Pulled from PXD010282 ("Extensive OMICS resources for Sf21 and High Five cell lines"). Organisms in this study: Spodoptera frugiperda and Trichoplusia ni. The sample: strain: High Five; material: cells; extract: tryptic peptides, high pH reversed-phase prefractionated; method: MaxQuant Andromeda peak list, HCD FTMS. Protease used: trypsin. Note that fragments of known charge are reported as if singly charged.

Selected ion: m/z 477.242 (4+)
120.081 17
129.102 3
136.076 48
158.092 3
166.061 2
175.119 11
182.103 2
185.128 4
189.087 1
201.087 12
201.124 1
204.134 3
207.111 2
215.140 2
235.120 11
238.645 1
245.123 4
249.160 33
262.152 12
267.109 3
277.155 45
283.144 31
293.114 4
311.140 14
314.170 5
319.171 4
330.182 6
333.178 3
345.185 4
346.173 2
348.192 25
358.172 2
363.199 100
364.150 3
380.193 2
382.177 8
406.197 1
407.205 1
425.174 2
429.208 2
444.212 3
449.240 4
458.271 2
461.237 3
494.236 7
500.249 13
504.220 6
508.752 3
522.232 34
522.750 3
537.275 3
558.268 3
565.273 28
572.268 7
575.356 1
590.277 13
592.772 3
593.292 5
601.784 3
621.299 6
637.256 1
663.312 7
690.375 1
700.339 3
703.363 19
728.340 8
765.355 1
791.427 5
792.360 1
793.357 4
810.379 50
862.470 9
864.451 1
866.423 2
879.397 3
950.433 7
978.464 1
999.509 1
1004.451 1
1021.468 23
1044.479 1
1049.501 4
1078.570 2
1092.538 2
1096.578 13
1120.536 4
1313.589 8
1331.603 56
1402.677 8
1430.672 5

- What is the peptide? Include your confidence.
  FYAANKDPHATDVITSR, 99%

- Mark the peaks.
  175.119: y1, 262.152: y2, 363.199: y3, 182.103: y3++, 238.645: y4++, 575.356: y5, 690.375: y6, 791.427: y7, 862.470: y8, 1096.578: y10, 311.140: b2, 382.177: b3, 810.379: b7, 522.750: b9++, 558.268: b10++, 406.197: b11+++, 1331.603: b12, 1430.672: b13, 866.423: b16++, 158.092: y1-NH3, 245.123: y2-NH3, 345.185: y3-H2O, 346.173: y3-NH3, 458.271: y4-H2O, 1078.570: y10-H2O, 793.357: b7-NH3, 1313.589: b12-H2O, 283.144: a2, 1402.677: a13, 189.087: internal-TS, 215.140: internal-IT, 235.120: internal-PH, 358.172: internal-NKD, 407.205: internal-PHAT, 429.208: internal-ANKD, 522.232: internal-PHATD, 621.299: internal-PHATDV, 120.081: F immonium, 136.076: Y immonium